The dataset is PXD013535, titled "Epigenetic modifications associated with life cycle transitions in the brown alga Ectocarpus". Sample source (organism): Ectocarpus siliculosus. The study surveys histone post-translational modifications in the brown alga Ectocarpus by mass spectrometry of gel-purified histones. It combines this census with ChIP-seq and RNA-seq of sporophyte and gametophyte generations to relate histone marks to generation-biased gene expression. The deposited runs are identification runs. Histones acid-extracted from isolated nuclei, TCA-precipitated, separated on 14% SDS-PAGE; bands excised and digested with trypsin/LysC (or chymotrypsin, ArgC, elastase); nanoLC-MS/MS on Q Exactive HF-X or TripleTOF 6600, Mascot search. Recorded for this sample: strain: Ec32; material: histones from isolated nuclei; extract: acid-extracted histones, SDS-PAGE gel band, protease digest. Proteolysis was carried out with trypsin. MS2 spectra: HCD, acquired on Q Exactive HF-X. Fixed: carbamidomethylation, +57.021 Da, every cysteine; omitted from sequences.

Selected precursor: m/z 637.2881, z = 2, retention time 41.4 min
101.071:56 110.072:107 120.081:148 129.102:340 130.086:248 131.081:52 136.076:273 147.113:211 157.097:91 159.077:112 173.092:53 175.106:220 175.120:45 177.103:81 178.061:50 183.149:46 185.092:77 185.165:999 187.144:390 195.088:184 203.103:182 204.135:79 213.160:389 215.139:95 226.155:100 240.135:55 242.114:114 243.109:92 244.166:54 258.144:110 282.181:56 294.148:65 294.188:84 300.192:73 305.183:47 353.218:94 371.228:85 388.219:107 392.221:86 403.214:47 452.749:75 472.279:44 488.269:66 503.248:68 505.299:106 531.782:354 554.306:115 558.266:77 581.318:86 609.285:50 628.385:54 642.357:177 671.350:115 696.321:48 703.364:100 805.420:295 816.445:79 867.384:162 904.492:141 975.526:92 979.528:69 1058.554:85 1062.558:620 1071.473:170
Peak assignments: 129.102 y1-H2O | 130.086 y1-NH3 | 175.106 a2 | 147.113 y1 | 203.103 b2 | 1071.473 y10 | 867.384 y8 | 120.081 imm. F | 242.114 b3-H2O | 185.092 b2-H2O | 609.285 y5 | 696.321 y6
Proposed peptide: TTGFGNSAEDFK (very likely, 90%)
Formula: C55H80N14O21
Mass error: -0.5 ppm
Protein's organism: Ectocarpus siliculosus
Probable second peptide in the scan: LVSAVYHLSTGK (2+), giving 204.135 y2 | 213.160 b2 | 300.192 b3 | 305.183 y3 | 371.228 b4 | 505.299 y5 | 642.357 y6 | 805.420 y7 | 904.492 y8 | 975.526 y9 | 1062.558 y10